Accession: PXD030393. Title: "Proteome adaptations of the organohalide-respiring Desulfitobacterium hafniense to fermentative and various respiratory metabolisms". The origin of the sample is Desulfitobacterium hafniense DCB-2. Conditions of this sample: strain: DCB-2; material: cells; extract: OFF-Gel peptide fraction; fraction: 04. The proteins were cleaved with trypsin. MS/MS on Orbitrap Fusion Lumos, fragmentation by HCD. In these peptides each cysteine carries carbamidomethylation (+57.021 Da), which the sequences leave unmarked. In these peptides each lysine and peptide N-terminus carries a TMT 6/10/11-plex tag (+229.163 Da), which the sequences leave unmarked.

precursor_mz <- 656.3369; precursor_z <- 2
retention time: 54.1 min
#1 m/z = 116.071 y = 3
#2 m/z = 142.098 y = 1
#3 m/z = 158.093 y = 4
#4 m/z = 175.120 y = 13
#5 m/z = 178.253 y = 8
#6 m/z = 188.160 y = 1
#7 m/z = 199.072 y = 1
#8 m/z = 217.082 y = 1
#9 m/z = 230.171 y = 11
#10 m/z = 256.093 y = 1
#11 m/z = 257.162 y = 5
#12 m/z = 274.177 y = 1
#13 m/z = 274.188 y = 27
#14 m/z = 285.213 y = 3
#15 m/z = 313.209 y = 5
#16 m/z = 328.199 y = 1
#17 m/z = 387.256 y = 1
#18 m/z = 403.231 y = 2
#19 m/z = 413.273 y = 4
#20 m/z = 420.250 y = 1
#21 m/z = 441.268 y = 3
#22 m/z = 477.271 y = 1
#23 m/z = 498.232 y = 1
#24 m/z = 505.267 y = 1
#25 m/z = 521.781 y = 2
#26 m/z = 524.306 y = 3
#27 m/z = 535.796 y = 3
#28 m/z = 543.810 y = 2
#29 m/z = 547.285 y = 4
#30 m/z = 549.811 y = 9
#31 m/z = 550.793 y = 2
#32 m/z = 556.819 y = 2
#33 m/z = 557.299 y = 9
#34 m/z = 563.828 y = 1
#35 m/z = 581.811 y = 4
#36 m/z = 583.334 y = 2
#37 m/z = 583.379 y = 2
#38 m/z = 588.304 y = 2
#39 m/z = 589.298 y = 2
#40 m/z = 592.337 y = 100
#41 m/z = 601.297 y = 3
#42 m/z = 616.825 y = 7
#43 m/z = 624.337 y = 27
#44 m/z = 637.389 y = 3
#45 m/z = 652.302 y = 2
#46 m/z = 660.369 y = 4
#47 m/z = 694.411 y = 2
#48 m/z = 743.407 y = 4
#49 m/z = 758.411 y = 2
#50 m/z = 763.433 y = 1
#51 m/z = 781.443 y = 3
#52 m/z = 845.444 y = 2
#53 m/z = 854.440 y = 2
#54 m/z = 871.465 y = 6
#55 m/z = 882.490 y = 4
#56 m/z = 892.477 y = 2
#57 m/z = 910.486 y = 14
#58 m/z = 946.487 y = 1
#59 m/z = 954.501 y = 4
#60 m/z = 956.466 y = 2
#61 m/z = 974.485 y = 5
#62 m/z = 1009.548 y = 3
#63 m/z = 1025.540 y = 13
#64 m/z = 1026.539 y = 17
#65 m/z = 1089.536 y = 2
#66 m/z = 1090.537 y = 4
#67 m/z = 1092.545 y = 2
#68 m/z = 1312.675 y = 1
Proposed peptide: M[Oxidation]QM[Oxidation]LGSEVR - 99%
Elemental formula: C50[13C]4H95N14[15N]O18S2; Calculated mass: 1310.6525 Da; Error: +5.1 ppm; Intensity explained: 32%; Protein: Tryptophan synthase beta chain (trpB, B8FVH6); Species: Desulfitobacterium hafniense
Peak labels:
| m/z | ion |
|---|---|
| 158.093 | y1-NH3+ |
| 175.120 | y1+ |
| 230.171 | intact tag |
| 257.162 | y2-NH3+ |
| 274.188 | y2+ |
| 403.231 | y3+ |
| 441.268 | b2-CH4SO+ |
| 477.271 | a2+ |
| 505.267 | b2+ |
| 547.285 | y5+ |
| 588.304 | b3-CH4SO+ |
| 624.337 | p-CH4SO++ |
| 652.302 | b3+ |
| 660.369 | y6+ |
| 743.407 | y7-CH4SO+ |
| 758.411 | b5-CH4SO+ |
| 845.444 | b6-CH4SO+ |
| 871.465 | y8-CH4SO+ |
| 974.485 | b7-CH4SO+ |